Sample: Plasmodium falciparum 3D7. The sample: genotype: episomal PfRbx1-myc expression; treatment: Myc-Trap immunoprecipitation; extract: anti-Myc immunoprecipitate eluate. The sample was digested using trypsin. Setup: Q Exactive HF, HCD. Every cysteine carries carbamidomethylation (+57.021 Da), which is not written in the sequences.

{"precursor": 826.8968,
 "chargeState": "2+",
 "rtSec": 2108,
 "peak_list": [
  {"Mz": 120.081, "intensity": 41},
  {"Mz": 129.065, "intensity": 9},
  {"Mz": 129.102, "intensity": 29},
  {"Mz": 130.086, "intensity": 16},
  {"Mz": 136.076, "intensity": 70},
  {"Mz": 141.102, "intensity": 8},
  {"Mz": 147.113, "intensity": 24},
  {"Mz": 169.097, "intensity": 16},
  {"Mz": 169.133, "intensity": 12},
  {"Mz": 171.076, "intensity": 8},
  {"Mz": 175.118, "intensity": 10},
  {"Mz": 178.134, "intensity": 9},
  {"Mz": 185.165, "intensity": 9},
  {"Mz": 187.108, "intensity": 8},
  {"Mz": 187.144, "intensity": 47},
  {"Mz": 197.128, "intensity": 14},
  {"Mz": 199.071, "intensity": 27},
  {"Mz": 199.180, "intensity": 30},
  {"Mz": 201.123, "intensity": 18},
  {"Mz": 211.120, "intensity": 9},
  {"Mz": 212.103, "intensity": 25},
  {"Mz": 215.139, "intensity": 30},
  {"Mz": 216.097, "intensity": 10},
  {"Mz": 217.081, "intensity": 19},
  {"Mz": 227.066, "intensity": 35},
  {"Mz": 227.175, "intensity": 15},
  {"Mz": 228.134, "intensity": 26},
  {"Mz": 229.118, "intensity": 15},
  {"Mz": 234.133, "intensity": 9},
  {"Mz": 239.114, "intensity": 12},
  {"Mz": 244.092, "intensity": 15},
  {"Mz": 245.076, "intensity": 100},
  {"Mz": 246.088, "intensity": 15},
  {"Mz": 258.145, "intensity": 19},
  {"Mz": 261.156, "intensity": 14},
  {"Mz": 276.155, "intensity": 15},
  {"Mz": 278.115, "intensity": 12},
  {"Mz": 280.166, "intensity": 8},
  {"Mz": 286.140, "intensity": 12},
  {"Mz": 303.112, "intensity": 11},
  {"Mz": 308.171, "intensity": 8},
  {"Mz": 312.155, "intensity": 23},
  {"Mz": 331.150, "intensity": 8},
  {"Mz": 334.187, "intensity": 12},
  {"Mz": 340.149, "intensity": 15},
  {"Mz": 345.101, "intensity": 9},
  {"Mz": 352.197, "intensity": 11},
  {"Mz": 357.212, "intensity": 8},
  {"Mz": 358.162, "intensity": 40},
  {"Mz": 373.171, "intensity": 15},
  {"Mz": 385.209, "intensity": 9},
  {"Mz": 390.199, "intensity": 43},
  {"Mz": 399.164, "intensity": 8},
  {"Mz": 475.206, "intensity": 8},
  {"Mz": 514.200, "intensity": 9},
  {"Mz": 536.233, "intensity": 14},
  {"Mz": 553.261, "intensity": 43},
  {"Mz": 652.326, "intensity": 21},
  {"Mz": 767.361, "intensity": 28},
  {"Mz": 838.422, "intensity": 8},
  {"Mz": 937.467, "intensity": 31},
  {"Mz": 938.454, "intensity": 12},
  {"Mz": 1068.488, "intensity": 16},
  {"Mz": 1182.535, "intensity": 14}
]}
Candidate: EDILNMGIDVYNEK (confidence 99%)
Modifications: none; Formula: C71H113N17O26S; Theoretical neutral mass: 1651.7763 Da; Mass error: +1.6 ppm; Intensity explained: 64%; Observed mass: 1651.779 Da
Assigned peaks: 147.11 is y1+ | 276.16 is y2+ | 390.20 is y3+ | 553.26 is y4+ | 652.33 is y5+ | 767.36 is y6+ | 937.47 is y8+ | 1068.49 is y9+ | 1182.54 is y10+ | 245.08 is b2+ | 358.16 is b3+ | 129.10 is y1-H2O+ | 130.09 is y1-NH3+ | 258.15 is y2-H2O+ | 373.17 is y3-NH3+ | 536.23 is y4-NH3+ | 227.07 is b2-H2O+ | 340.15 is b3-H2O+ | 217.08 is a2+ | 199.18 is IL-CO internal | 201.12 is DI-CO internal | 216.10 is NE-CO internal | 227.18 is IL internal | 228.13 is LN internal | 229.12 is DI internal | 244.09 is NE internal | 246.09 is NM internal | 278.12 is YN internal | 286.14 is GID internal | 303.11 is NMG internal | 385.21 is GIDV internal | 136.08 is Y immonium